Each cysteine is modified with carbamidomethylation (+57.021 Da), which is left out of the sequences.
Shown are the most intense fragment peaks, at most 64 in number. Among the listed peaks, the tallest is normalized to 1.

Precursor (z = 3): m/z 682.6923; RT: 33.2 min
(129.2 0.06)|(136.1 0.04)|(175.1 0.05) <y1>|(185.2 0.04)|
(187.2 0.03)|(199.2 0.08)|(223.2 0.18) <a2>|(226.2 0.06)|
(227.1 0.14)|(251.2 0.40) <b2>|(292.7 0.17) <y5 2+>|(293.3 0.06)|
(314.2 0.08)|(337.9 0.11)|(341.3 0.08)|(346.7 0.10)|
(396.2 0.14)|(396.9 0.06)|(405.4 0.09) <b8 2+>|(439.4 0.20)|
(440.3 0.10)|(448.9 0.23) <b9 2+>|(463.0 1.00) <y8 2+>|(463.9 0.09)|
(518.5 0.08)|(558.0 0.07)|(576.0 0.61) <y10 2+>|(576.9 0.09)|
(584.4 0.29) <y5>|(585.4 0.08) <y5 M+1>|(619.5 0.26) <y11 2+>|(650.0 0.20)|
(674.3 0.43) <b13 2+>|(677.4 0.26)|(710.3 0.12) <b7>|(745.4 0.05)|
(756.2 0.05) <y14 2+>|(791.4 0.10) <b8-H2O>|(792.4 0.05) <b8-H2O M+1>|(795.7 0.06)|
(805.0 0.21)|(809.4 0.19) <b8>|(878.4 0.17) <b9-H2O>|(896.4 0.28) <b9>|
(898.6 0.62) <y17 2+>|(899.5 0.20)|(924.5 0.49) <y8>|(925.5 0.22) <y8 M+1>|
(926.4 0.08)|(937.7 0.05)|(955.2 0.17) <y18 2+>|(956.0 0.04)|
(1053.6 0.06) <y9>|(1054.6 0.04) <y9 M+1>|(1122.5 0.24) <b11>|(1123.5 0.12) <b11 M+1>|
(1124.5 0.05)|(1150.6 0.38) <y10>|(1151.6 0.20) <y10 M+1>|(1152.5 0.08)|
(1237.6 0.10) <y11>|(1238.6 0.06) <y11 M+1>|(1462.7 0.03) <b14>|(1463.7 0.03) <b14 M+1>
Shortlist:
1. HLSTPSSVSPEPQDPAKLR (0.99)
PTMs: none; Elemental formula: C88H144N26O30; Theoretical neutral mass: 2045.0542 Da; Precursor error: +0.4 ppm; Explained intensity: 72%; Precursor neutral mass: 2045.055 Da

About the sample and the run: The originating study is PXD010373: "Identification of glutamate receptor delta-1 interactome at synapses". The sample is from Mus musculus. Proteolysis was carried out with trypsin. The fragmentation method was HCD, and the measurements were made on Orbitrap Fusion Lumos. Expect fragment mass errors of up to 0.5 m/z.